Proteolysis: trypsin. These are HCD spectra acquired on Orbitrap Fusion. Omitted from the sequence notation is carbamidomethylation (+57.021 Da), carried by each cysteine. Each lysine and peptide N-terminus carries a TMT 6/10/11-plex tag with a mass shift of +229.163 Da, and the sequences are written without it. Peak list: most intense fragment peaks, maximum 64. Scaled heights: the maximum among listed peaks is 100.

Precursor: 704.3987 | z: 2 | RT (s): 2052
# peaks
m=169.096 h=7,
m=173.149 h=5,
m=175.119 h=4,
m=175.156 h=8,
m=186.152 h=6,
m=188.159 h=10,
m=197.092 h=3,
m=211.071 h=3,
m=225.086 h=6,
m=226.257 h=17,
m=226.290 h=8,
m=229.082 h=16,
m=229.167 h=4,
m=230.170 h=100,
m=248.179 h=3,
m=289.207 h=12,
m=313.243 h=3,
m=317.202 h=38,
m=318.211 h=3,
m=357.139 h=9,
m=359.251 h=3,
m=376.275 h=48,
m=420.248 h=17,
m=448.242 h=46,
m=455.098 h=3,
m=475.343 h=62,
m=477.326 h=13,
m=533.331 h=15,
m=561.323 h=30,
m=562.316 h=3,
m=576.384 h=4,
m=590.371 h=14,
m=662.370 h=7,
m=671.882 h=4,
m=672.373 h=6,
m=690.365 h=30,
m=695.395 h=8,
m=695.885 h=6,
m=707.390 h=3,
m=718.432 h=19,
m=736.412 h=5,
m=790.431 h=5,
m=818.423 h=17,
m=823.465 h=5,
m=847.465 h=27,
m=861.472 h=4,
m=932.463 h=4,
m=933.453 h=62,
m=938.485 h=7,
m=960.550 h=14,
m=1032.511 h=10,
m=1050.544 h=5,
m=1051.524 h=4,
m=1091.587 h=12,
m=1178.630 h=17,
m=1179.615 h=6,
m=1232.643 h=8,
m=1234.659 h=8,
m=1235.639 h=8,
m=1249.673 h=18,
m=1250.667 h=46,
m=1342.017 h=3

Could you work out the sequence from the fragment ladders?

Taking the precursor at m/z 704.3987 with its charge of 2+, we get a neutral mass of 1406.783 Da.

Series: y; read from: C-terminus; start: water plus a proton (19.018):
y1 376.275: +357.257 = K(+229.16)
y2 475.343: +99.068 = V
y3 590.371: +115.028 = D
y4 718.432: +128.061 = Q
y5 847.465: +129.033 = E
y6 960.550: +113.085 = L/I
y7 1091.587: +131.037 = M
From the last y ion to the whole peptide (MH+): 316.20 = S with the terminal +229.16

Starting from a proton (1.007), the b series reads from the N-terminus:
b1 317.202: +316.195 = S with the terminal +229.16
b2 448.242: +131.040 = M
b3 561.323: +113.081 = L/I
b4 690.365: +129.042 = E
b5 818.423: +128.058 = Q
b6 933.453: +115.030 = D
b7 1032.511: +99.058 = V
Whole peptide (MH+, less water) minus the last b ion: 357.27 = K(+229.16)

So the match is SMIEQDVK, and its mass works out to 1406.784 Da. The ladders do not distinguish L from I.

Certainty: near certain
Assignments:
m/z 376.28: y(1)
m/z 475.34: y(2)
m/z 590.37: y(3)
m/z 718.43: y(4)
m/z 847.47: y(5)
m/z 960.55: y(6)
m/z 1091.59: y(7)
m/z 317.20: b(1)
m/z 448.24: b(2)
m/z 561.32: b(3)
m/z 690.37: b(4)
m/z 818.42: b(5)
m/z 933.45: b(6)
m/z 1032.51: b(7)
m/z 359.25: y(1)-NH3
m/z 289.21: a(1)
m/z 420.25: a(2)
m/z 533.33: a(3)
m/z 662.37: a(4)
m/z 790.43: a(5)
m/z 695.40: prec-H2O 2+
m/z 695.89: prec-NH3 2+
m/z 230.17: whole tag